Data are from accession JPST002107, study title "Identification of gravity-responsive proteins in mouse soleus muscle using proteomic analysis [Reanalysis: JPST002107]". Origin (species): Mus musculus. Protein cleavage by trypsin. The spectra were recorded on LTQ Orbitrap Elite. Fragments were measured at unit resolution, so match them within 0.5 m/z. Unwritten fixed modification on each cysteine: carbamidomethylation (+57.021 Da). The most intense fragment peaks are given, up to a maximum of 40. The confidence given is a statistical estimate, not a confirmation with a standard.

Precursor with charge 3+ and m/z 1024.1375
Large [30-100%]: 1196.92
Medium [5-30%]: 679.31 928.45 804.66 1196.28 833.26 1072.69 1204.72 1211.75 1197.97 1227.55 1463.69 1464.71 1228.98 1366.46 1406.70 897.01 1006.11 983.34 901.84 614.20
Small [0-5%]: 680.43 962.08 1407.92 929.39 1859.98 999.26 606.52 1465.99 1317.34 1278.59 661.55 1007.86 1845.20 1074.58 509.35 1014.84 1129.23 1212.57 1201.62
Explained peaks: 614.20 is y6; 928.45 is y10; 1211.75 is y13 +PGE; 606.52 is y13(2+); 804.66 is y17(2+); 833.26 is y18(2+) +G; 897.01 is y19(2+) +Q; 1196.92 is y25(2+); 1317.34 is y28(2+) +P(ox)GA; 679.31 is b8; 1074.58 is b12; 1278.59 is b14 +GF; 1406.70 is b15 +Q; 1463.69 is b16 +G; 1859.98 is b20; 1228.98 is b27(2+); 680.43 is b8 iso1; 929.39 is y10 iso1; 1212.57 is y13 iso1; 1464.71 is b16 iso1
Best match: GLP(ox)GPP(ox)GAP(ox)GPQGFQGPP(ox)GEPGEP(ox)GGSGPMGPR (outside chance, 35%)
Neutral mass: 3069.391 Da